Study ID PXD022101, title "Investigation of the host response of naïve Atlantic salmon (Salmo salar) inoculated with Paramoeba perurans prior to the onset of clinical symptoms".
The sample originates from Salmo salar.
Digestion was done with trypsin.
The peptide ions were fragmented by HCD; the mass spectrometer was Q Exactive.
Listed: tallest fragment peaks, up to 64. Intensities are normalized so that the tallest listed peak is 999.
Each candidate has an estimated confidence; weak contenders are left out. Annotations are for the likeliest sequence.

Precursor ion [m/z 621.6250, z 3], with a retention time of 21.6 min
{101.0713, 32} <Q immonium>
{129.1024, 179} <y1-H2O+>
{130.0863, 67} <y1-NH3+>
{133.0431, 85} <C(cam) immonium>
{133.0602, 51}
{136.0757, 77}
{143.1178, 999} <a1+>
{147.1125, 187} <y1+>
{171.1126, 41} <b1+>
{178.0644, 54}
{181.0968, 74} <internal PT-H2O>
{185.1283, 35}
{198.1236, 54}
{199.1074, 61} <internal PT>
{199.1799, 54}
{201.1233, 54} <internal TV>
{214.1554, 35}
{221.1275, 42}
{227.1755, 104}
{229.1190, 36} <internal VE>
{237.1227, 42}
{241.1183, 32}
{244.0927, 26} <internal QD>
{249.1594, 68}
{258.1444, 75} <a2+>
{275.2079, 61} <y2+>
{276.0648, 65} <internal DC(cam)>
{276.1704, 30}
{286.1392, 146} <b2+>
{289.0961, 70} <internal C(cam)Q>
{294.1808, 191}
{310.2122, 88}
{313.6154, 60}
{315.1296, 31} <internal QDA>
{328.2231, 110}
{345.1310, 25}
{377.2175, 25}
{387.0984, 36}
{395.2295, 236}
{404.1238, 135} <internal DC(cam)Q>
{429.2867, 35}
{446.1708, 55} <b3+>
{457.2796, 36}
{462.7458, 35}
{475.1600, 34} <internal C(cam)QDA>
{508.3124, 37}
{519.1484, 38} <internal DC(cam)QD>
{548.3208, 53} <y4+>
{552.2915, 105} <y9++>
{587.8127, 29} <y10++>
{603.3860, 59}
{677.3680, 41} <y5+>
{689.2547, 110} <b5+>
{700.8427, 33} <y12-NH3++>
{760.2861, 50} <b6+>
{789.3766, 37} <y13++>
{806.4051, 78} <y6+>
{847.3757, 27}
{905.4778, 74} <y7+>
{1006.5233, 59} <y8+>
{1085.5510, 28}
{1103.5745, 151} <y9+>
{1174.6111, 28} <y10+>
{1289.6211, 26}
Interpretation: (cam)-IDC(cam)QDAPTVEEC(cam)IKK
Confidence: 85%
Close rivals: another sequence or form (confidence 15%)
Chemical formula: C76H127N21O29S2 | Calculated mass: 1861.8550 Da | Precursor mass error: -1.0 ppm